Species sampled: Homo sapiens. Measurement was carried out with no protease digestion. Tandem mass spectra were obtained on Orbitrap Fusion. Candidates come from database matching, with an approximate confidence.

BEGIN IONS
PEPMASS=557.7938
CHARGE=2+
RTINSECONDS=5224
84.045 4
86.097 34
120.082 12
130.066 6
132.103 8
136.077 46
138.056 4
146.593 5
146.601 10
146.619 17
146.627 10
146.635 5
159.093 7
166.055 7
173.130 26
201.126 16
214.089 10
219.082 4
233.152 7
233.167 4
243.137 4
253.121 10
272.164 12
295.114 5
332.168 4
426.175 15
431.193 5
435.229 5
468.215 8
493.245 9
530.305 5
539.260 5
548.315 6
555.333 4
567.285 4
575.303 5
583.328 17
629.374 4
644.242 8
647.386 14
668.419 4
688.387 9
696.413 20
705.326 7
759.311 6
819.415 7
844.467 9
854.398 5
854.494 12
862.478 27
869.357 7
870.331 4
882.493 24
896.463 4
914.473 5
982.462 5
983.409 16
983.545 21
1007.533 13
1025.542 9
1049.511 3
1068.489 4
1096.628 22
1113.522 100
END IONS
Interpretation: SLAYLVNTYA, confident
Formula: C52H79N11O16; Theoretical neutral mass: 1113.5706 Da; Error: +2.2 ppm; Backbone bonds with an ion: 7 of 9; Protein match: Mitochondrial carrier homolog 2 (MTCH2, Q9Y6C9); Protein positions: 198-207; Stretches of unproven order: S1-L2, N7-T8
Peak identities:
86.097: imm(L/I)
136.077: imm(Y)
173.130: a2
201.126: b2
253.121: y2
272.164: b3
435.229: b4
468.215: y4
530.305: b5-18
548.315: b5
567.285: y5
629.374: b6-18
647.386: b6
844.467: b8-18
862.478: b8
896.463: y8-18
914.473: y8
1007.533: b9-18
1025.542: b9